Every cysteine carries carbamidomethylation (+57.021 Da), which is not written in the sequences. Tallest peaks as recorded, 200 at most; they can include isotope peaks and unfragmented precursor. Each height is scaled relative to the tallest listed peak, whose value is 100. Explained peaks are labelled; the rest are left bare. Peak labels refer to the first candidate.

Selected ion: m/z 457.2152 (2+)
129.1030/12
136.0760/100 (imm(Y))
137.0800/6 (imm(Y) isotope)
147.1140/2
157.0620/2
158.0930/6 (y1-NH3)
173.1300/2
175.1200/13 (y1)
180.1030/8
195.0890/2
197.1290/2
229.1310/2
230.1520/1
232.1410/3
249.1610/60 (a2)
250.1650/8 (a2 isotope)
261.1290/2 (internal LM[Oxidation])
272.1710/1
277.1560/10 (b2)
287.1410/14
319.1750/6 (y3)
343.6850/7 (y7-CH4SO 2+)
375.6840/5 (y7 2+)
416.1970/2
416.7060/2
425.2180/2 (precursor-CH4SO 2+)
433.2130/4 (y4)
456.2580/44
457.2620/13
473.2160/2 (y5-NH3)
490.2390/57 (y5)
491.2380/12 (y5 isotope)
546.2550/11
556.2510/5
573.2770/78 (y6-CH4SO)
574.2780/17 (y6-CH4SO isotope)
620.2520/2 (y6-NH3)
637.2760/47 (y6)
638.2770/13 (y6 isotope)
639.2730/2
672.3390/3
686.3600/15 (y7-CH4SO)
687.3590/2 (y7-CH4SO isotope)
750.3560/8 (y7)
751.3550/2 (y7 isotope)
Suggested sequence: YLM[Oxidation]GNGSR
Reliability: firm
Competing matches: n/a
Mods: oxidation on M3
Molecular formula: C37H60N12O13S
Matched intensity: 78%
Cleavages seen: 6 of 7
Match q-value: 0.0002
Stretches of unproven order: G6-S7

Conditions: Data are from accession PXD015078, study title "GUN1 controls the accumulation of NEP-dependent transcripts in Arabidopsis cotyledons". The sample analysed here came from Arabidopsis thaliana. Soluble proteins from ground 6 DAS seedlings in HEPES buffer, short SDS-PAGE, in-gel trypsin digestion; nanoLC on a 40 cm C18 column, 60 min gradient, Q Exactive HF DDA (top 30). Experimental condition: strain: Col-0; genotype: wild type; material: seedlings (cotyledons); treatment: none (no lincomycin); time: 6 days after sowing; extract: soluble protein fraction. Digestion enzyme: trypsin.